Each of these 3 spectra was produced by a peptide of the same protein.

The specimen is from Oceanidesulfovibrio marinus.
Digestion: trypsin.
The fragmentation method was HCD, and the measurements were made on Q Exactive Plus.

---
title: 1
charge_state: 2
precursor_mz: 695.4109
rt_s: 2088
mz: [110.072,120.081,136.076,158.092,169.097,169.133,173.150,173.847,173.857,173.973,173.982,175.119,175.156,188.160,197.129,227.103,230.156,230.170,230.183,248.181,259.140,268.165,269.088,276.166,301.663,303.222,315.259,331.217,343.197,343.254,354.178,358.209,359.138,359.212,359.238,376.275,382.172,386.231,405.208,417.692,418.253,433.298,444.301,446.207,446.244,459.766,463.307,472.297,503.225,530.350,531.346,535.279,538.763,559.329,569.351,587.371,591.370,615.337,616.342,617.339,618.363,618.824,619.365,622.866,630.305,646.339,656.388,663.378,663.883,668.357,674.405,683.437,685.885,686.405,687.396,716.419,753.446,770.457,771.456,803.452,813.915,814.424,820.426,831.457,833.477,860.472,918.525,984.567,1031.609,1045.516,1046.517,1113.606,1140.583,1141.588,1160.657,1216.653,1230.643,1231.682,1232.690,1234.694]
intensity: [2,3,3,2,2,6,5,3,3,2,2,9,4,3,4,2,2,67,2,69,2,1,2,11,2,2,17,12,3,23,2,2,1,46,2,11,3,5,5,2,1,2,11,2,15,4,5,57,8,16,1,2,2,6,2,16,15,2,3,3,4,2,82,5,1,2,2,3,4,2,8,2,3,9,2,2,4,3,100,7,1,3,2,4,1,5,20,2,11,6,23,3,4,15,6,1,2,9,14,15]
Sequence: [TMT6plex]-ELFPSGPGK[TMT6plex] (prob. 99%)
Fragment annotation: 376.275 is y1; 433.298 is y2; 530.350 is y3; 587.371 is y4; 674.405 is y5; 771.456 is y6; 386.231 is y6 2+; 918.525 is y7; 459.766 is y7 2+; 1031.609 is y8; 359.212 is b1; 472.297 is b2; 619.365 is b3; 716.419 is b4; 803.452 is b5; 860.472 is b6; 656.388 is y5-H2O; 753.446 is y6-H2O; 331.217 is a1; 444.301 is a2; 591.370 is a3; 686.405 is precursor-H2O 2+; 120.081 is immonium F; 230.170 is whole tag

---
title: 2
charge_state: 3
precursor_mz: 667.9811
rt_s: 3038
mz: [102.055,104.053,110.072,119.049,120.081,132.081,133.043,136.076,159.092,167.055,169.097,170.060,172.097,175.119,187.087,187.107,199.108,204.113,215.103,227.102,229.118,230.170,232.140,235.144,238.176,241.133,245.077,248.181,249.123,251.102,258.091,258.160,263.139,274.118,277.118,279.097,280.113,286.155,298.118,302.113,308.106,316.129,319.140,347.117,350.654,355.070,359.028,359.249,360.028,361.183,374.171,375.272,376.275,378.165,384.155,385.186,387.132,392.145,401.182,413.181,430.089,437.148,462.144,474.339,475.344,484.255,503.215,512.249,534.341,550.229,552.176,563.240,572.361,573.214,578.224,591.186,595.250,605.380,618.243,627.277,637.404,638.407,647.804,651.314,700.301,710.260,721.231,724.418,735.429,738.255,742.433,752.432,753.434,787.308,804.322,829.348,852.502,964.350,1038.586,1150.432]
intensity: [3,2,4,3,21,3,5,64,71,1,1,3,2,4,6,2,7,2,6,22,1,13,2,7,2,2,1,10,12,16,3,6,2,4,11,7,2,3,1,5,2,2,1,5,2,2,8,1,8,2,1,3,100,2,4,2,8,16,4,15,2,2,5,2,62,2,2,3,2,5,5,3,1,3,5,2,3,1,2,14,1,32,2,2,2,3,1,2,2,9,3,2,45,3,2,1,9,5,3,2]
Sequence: FEDWC[Carbamidomethyl]PEWVDYVK[TMT6plex] (prob. 99%)
Fragment annotation: 376.275 is y1; 475.344 is y2; 238.176 is y2 2+; 638.407 is y3; 753.434 is y4; 852.502 is y5; 1038.586 is y6; 277.118 is b2; 392.145 is b3; 578.224 is b4; 738.255 is b5; 964.350 is b7; 1150.432 is b8; 359.249 is y1-NH3; 735.429 is y4-H2O; 249.123 is a2; 550.229 is a4; 710.260 is a5; 187.107 is int VD-CO; 199.108 is int PE-CO; 215.103 is int VD; 227.102 is int PE; 235.144 is int YV-CO; 245.077 is int ED; 251.102 is int DY-CO; 258.091 is int C[Carbamidomethyl]P; 258.160 is int WV-CO; 263.139 is int YV; 274.118 is int DW-CO; 279.097 is int DY; 286.155 is int WV; 298.118 is int EW-H2O; 302.113 is int DW; 316.129 is int EW; 347.117 is int WC[Carbamidomethyl]; 378.165 is int VDY; 387.132 is int C[Carbamidomethyl]PE; 401.182 is int WVD; 413.181 is int PEW; 462.144 is int DWC[Carbamidomethyl]; 512.249 is int PEWV; 573.214 is int WC[Carbamidomethyl]PE; 591.186 is int EDWC[Carbamidomethyl]; 627.277 is int PEWVD; 102.055 is immonium E; 120.081 is immonium F; 133.043 is immonium C(cam); 136.076 is immonium Y; 159.092 is immonium W; 230.170 is whole tag

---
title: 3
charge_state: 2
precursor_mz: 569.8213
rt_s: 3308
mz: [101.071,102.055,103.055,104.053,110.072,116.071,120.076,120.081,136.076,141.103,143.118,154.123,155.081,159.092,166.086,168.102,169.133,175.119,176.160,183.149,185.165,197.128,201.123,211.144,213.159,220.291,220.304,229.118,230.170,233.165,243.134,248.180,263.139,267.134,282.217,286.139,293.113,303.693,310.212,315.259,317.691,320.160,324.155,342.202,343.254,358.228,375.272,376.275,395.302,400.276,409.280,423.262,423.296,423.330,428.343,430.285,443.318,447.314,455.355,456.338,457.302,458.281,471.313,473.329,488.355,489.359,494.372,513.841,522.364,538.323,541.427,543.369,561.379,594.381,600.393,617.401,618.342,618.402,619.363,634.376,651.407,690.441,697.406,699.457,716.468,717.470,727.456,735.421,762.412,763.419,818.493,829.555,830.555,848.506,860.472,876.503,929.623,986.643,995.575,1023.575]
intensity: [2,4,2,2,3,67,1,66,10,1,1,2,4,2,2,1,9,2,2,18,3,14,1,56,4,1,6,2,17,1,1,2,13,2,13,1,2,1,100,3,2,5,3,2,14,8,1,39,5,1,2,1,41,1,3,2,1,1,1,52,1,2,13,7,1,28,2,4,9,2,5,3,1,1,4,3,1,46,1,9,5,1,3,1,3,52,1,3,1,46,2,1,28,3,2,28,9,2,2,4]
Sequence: [TMT6plex]-QIYELFP (prob. 95%)
Fragment annotation: 116.071 is y1; 263.139 is y2; 358.228 is b1; 471.313 is b2; 634.376 is b3; 763.419 is b4; 876.503 is b5; 1023.575 is b6; 443.318 is a2; 735.421 is a4; 848.506 is a5; 995.575 is a6; 101.071 is immonium Q; 102.055 is immonium E; 120.081 is immonium F; 136.076 is immonium Y; 230.170 is whole tag

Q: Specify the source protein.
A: Sulfite reductase (tusE, A0A6P1ZFL0).

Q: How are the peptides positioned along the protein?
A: FEDWCPEWVDYVK (22-34), QIYELFP (79-85), ELFPSGPGK (82-90).

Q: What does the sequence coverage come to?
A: Coverage by residue: 25 of 105 (24%).